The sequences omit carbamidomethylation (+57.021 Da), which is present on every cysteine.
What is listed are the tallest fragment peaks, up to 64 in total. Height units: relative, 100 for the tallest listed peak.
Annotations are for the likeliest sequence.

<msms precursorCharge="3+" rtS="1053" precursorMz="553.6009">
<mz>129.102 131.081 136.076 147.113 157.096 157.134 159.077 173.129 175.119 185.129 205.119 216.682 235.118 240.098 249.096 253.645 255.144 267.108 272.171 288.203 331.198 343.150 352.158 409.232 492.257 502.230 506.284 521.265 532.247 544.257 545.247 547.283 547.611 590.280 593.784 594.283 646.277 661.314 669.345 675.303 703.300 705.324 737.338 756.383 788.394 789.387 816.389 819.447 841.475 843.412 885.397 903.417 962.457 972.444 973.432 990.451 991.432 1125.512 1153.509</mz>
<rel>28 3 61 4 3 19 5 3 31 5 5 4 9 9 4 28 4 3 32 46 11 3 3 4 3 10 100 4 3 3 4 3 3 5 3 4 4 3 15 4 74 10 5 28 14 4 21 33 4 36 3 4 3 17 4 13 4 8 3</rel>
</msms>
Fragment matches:
175.12 y(1) +R
272.17 y(2) +P
409.23 y(3) +H
205.12 y(3)^2
506.28 y(4) +P
253.65 y(4)^2
669.35 y(5) +Y
756.38 y(6) +S
843.41 y(7) +S
502.23 b(4)
646.28 b(6) +SG
703.30 b(7) +G
352.16 b(7)^2
816.39 b(8) +L
903.42 b(9) +S
990.45 b(10) +S
1153.51 b(11) +Y
255.14 y(2)-NH3
343.15 b(7)-H2O^2
885.40 b(9)-H2O
972.44 b(10)-H2O
973.43 b(10)-NH3
675.30 a(7)
788.39 a(8)
962.46 a(10)
1125.51 a(11)
235.12 int PH
136.08 Imm-Y
First choice: RESESGGLSSYPHPR [near certain, 99%]
PTMs: none
Elemental formula: C69H107N23O25
Calculated monoisotopic mass: 1657.7808 Da
Mass error: +0.0 ppm
Matched intensity: 69%
Bonds covered: 10 of 14
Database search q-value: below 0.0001
Organism: Frankia alni
Order not shown by the fragments: R1-E4, S5-G6

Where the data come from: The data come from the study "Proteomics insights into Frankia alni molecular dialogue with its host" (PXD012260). Source organism: Frankia alni ACN14a. Sample conditions: strain: ACN14a. The protein sample was treated with trypsin for digestion. MS instrument: Q Exactive.